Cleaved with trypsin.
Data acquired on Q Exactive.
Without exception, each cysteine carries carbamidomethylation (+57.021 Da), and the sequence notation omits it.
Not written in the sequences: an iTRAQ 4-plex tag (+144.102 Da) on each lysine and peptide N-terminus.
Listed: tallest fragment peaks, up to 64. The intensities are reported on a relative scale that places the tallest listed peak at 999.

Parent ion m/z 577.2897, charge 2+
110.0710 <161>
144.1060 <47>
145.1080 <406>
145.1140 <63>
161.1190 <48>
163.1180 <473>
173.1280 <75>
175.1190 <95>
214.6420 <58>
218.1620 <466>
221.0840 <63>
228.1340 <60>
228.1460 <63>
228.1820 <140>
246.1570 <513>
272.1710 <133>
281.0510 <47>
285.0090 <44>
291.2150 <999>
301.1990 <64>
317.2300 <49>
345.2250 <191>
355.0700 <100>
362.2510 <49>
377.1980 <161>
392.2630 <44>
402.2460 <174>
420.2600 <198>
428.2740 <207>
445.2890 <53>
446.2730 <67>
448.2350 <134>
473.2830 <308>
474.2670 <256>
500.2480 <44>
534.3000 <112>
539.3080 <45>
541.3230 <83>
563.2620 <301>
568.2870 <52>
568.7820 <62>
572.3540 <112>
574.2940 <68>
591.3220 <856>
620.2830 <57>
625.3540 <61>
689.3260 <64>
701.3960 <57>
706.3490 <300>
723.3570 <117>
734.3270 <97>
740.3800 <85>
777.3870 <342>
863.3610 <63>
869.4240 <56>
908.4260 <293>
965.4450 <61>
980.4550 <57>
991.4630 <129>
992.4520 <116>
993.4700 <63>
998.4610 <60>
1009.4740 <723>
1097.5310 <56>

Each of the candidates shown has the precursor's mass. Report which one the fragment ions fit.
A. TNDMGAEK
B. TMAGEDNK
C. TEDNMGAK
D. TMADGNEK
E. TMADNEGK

Answer: D

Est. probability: 0.99
What each peak is: y1 = 291.2150 | y4 = 591.3220 | b1 = 246.1570 | a1 = 218.1620 | whole tag = 145.1080 | y6 = 777.3870 | b4 = 563.2620 | y5 = 706.3490 | y7 = 908.4260 | y2 = 420.2600 | y2-H2O = 402.2460 | b2 = 377.1980 | b3 = 448.2350 | y3 = 534.3000 | b6 = 734.3270 | y4-NH3 = 574.2940 | y5-NH3 = 689.3260 | b7 = 863.3610 | precursor-NH3++ = 568.7820 | b5 = 620.2830 | precursor-H2O++ = 568.2870